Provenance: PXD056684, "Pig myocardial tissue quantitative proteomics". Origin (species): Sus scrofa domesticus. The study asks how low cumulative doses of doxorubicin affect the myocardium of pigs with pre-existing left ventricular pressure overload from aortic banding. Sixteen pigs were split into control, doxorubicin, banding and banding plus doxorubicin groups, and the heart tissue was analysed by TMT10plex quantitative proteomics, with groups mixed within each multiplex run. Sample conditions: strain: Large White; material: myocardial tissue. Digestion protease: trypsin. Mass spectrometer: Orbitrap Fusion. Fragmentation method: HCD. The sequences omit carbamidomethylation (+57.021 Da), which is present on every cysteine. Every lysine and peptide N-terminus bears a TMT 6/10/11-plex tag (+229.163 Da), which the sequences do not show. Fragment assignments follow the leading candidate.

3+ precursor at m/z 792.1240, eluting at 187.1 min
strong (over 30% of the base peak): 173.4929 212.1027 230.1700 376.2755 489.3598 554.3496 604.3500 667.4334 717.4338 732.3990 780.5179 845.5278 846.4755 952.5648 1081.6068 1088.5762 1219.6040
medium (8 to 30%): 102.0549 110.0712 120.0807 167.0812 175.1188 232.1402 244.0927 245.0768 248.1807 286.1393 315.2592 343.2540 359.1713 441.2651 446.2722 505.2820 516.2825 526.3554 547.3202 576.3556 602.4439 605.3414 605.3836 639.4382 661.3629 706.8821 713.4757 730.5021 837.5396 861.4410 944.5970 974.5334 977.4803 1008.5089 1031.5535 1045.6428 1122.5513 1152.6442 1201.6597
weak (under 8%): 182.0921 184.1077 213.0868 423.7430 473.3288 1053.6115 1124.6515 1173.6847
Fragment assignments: 376.2755 (y1) | 489.3598 (y2) | 602.4439 (y3) | 730.5021 (y4) | 845.5278 (y5) | 944.5970 (y6) | 1045.6428 (y7) | 505.2820 (b3) | 604.3500 (b4) | 717.4338 (b5) | 846.4755 (b6) | 974.5334 (b7) | 1031.5535 (b8) | 1088.5762 (b9) | 1201.6597 (b10) | 713.4757 (y4-NH3) | 576.3556 (a4) | 102.0549 (immonium E) | 230.1700 (tag ion)
First choice: STSVIEQGGIQTVDQLIK
Est. probability: 0.99
Other candidates: none
Monoisotopic mass: 2373.3521 Da
Error: -0.8 ppm
Backbone bonds with an ion: 15 of 17
Order taken from the database: S1-S3
Probably co-isolated: PGGLLLGDEAPNFEANTTIGR [z=3] - 175.1188 (y1) | 232.1402 (y2) | 441.2651 (b3) | 446.2722 (y4) | 547.3202 (y5) | 554.3496 (b4) | 661.3629 (y6) | 667.4334 (b5) | 732.3990 (y7) | 780.5179 (b6) | 837.5396 (b7) | 861.4410 (y8) | 952.5648 (b8) | 1008.5089 (y9) | 1081.6068 (b9) | 1122.5513 (y10) | 1152.6442 (b10) | 1219.6040 (y11)